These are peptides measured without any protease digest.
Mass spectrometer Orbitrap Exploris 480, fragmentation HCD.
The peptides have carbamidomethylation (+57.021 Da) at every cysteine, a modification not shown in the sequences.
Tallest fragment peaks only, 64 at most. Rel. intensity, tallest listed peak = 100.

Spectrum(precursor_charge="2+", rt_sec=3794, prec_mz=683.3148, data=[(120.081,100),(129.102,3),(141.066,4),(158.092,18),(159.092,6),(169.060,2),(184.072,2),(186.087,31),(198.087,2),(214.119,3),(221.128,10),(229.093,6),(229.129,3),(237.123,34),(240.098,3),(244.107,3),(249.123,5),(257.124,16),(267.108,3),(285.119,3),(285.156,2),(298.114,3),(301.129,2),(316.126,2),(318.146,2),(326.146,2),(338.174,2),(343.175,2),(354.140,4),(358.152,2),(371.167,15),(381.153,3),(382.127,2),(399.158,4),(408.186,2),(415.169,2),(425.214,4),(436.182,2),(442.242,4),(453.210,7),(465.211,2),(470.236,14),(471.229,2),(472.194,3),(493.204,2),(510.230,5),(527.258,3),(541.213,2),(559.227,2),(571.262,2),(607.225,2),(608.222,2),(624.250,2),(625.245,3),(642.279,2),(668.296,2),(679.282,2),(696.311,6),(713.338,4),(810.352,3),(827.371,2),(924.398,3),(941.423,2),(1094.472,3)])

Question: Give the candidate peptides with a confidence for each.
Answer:
#1 NAANVGWNNSTFA (confidence 0.99)

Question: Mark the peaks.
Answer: 120.081 [imm F], 158.092 [a2], 159.092 [imm W], 169.060 [b2-NH3], 186.087 [b2], 214.119 [NV internal], 221.128 [TF-CO internal], 229.093 [NN internal], 229.129 [a3], 237.123 [y2], 240.098 [b3-NH3], 244.107 [GW internal], 249.123 [TF internal], 257.124 [b3], 285.156 [ANV internal], 298.114 [NNS-H2O internal], 301.129 [WN internal], 316.126 [NNS internal], 338.174 [y3], 343.175 [a4], 354.140 [b4-NH3], 358.152 [GWN internal], 371.167 [b4], 415.169 [WNN internal], 442.242 [a5], 453.210 [b5-NH3], 470.236 [b5], 472.194 [GWNN internal], 510.230 [b6-NH3], 527.258 [b6], 696.311 [b7-NH3], 713.338 [b7], 810.352 [b8-NH3], 924.398 [b9-NH3], 941.423 [b9]

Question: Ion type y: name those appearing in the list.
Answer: y2 and y3.

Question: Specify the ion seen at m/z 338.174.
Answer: m/z 338.174, ion y3, the last 3 residues (TFA), charge 1+.

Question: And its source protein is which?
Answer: Macrophage migration inhibitory factor (MIF, P14174), residues 103 to 115.